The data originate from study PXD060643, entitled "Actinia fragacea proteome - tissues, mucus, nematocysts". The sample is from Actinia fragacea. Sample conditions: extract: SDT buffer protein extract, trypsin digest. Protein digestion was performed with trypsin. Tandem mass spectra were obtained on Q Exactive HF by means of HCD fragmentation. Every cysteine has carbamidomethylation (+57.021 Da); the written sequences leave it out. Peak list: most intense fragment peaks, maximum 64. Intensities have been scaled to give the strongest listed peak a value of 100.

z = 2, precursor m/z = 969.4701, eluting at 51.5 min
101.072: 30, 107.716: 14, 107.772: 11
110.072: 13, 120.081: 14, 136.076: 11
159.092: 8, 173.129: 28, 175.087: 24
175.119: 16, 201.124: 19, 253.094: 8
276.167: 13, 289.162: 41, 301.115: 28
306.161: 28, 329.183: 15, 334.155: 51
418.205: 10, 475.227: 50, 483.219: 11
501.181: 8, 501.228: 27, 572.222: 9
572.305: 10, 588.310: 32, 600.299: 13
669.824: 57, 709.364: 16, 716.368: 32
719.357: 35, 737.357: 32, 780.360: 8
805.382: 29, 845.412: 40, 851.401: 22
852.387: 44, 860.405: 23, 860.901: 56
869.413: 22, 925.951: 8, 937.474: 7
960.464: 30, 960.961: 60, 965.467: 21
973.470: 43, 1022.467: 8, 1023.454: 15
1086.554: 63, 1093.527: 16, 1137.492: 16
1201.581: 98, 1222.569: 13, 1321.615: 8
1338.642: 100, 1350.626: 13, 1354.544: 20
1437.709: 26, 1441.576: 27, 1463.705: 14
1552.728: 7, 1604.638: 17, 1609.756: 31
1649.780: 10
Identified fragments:
  101.07 imm Q
  110.07 imm H
  173.13 a2+
  175.12 y1+
  201.12 b2+
  253.09 int(HD)
  289.16 y3+
  301.12 int(QGD)
  329.18 b3+
  418.21 y4+
  475.23 y5+
  483.22 b5-H2O+
  501.23 b5+
  572.31 a6+
  588.31 y6+
  600.30 b6+
  669.82 y12++
  709.36 a7+
  716.37 y7+
  719.36 y13++
  737.36 b7+
  805.38 y15++
  845.41 y8+
  852.39 b8+
  860.41 y16-H2O++
  860.90 y16-NH3++
  869.41 y16++
  925.95 y17++
  937.47 a9+
  960.46 prec-H2O++
  960.96 prec-NH3++
  965.47 b9+
  973.47 y9+
  1086.55 y10+
  1093.53 b10+
  1201.58 y11+
  1222.57 b11+
  1321.62 y12-NH3+
  1338.64 y12+
  1350.63 b12+
  1437.71 y13+
  1463.71 b13+
  1552.73 y14+
  1609.76 y15+
  1649.78 b15+
Best candidate: SLQGDVHDLQEQLGEGGR (prob. 0.99)
Modifications: none
Formula: C79H128N26O31
Theoretical neutral mass: 1936.9239 Da
Mass error: +0.9 ppm
Explained intensity: 80%
From protein: Myosin heavy chain, striated muscle-like isoform X1 (LOC116299520, A0A6P8IE54)
Location: 1494-1511
Observed mass: 1936.926 Da
Order taken from the database: none